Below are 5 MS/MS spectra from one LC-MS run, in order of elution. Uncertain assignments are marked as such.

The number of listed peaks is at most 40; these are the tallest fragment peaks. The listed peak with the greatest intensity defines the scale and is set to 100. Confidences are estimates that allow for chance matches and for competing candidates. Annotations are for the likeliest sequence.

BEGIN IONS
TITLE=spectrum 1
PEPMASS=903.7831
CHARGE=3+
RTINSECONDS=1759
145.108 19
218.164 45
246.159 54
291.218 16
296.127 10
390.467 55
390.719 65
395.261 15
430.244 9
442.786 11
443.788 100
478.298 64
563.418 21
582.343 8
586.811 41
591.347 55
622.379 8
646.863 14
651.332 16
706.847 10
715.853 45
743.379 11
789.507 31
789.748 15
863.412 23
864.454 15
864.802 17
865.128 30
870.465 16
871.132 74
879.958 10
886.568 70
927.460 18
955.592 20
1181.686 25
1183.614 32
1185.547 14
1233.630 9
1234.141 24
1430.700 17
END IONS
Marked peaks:
443.788 y5^2
871.132 precursor-H3PO4^3
886.568 y5
478.298 y6-H3PO4^2
591.347 y8-H3PO4^2
246.159 b1
715.853 b10^2
218.164 a1
586.811 b8^2
1183.614 y17-H3PO4^2
789.507 y4
1181.686 y8-H3PO4
863.412 b13-H3PO4^2
563.418 y2
955.592 y6-H3PO4
145.108 whole tag
1430.700 b10
651.332 b9^2
291.218 y1
395.261 y4^2
743.379 internal-PK[+144.1021]EED
706.847 b10-H2O^2
430.244 b3
Peptide call: [+144.1021]-TPSPK[+144.1021]EEDEEPES[+79.9663]PPEK[+144.1021]K[+144.1021] (confidence 99%)

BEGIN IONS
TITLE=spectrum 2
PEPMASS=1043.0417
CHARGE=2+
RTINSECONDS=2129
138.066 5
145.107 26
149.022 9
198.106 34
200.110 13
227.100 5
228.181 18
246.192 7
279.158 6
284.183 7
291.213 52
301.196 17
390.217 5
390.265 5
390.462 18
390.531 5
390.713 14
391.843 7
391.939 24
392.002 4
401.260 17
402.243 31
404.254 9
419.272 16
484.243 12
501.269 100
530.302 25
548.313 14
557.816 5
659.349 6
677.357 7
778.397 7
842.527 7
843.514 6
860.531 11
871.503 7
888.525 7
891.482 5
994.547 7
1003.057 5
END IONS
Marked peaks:
501.269 b3-H3PO4
291.213 y1
402.243 y2-NH3
145.107 whole tag
530.302 y3-H2O
401.260 y2-H2O
419.272 y2
548.313 y3
404.254 a2
778.397 y5
677.357 y4
659.349 y4-H2O
891.482 y6
227.100 internal-PE
Peptide call: [+144.1021]-RMS[+79.9663]PK[+144.1021]PELTEEQK[+144.1021] (confidence 55%) / [+144.1021]-RMSPK[+144.1021]PELT[+79.9663]EEQK[+144.1021] (confidence 45%)

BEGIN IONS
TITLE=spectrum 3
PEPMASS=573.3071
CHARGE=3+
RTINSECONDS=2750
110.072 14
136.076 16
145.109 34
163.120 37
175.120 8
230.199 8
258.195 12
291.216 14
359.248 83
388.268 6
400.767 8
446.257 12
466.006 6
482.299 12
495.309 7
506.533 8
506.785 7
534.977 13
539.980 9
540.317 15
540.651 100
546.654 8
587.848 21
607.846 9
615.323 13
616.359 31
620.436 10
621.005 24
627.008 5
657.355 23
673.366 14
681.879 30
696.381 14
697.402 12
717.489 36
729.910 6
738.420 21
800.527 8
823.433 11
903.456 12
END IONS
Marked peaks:
540.651 precursor-H3PO4^3
359.248 y4^2
717.489 y4
145.109 whole tag
616.359 y9-H3PO4^2
681.879 y10-H3PO4^2
657.355 b5
587.848 y8-H3PO4^2
136.076 immonium Y
291.216 y1
258.195 b1
446.257 b3
482.299 y6-H3PO4^2
903.456 b7-H3PO4
620.436 y3
800.527 y5-H3PO4
230.199 a1
400.767 y5-H3PO4^2
Peptide call: [+144.1021]-IMGPNYT[+79.9663]PGK[+144.1021]K[+144.1021] (confidence 98%)

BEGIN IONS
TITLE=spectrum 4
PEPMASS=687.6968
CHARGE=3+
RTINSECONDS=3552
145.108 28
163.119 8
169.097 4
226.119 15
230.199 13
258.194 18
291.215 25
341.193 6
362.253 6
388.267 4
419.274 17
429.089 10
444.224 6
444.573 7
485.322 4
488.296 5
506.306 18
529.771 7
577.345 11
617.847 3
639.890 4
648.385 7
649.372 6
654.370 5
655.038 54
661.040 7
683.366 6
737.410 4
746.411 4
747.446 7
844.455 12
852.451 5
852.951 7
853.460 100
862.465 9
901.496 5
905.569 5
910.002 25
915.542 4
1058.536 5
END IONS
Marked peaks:
853.460 y17-H3PO4^2
655.038 precursor-H3PO4^3
145.108 whole tag
291.215 y1
258.194 b1
506.306 y4
419.274 y3
230.199 a1
529.771 y11-H3PO4^2
648.385 internal-PSRPPL
341.193 internal-PSR
362.253 y2
683.366 y14-H3PO4^2
488.296 y4-H2O
905.569 b7
1058.536 y11-H3PO4
Peptide call: [+144.1021]-LPSRPPLPGSGGS[+79.9663]QSGAK[+144.1021] (confidence 45%) / [+144.1021]-LPSRPPLPGS[+79.9663]GGSQSGAK[+144.1021] (confidence 40%) / [+144.1021]-LPSRPPLPGSGGSQS[+79.9663]GAK[+144.1021] (confidence 5%)

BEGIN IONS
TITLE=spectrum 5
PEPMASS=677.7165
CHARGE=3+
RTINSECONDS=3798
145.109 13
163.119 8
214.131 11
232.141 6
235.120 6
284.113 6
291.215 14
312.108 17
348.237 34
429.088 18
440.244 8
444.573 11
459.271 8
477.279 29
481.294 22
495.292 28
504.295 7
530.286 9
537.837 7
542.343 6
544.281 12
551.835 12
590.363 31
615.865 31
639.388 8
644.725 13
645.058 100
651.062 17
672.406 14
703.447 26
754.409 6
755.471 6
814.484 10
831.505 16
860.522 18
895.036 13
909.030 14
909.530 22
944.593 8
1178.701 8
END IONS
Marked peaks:
645.058 precursor-H3PO4^3
348.237 y2
615.865 b9-H3PO4^2
590.363 y4
477.279 y3
495.292 b7-H3PO4^2
703.447 y5
860.522 y13^2
312.108 b1
831.505 y6
672.406 b10-H3PO4^2
291.215 y1
145.109 whole tag
551.835 b8-H3PO4^2
544.281 b7^2
814.484 y6-NH3
639.388 internal-PTK[+144.1021]AP
944.593 y7
459.271 y3-H2O
1178.701 y9
755.471 b5-H3PO4
542.343 internal-PTK[+144.1021]A
235.120 internal-PH
284.113 a1
Peptide call: [+144.1021]-S[+79.9663]PTK[+144.1021]APHLQLIEGK[+144.1021] (confidence 95%)

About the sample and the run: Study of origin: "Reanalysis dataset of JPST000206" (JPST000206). The origin of the sample is Homo sapiens. Quantitative phosphoproteomics comparing a metastatic clone of the colorectal cancer cell line HCT116 with its non-metastatic parent clone. The sample: strain: HCT116; material: cells; extract: IMAC phosphopeptide enrichment; itraq mix: metastatic clone (116, 117) and non-metastatic parent clone (114, 115). The proteins underwent trypsin digestion. The instrument in this experiment was LTQ Orbitrap Velos.